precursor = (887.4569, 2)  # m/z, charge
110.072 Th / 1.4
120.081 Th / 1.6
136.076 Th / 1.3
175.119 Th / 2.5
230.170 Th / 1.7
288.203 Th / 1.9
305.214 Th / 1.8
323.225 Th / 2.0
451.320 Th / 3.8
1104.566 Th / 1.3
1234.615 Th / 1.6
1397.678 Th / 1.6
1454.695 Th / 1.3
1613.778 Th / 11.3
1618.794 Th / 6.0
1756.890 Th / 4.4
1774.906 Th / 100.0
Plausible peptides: {"[TMTpro]-PLYQTWEEFTR": "60%"}
Precursor neutral mass: 1772.899 Da
Assigned peaks:
- 175.119: y1
- 305.214: whole tag
- 120.081: F immonium
- 136.076: Y immonium

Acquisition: Sample source (organism): Python bivittatus. Sample conditions: material: heart ventricle tissue; mixed: pooled feeding timepoints (TMT multiplex). Proteins were cut into peptides with trypsin. Note that the instrument was Q Exactive HF-X. Peaks come from MaxQuant's processed lists, in which most multiply charged fragments are given as 1+.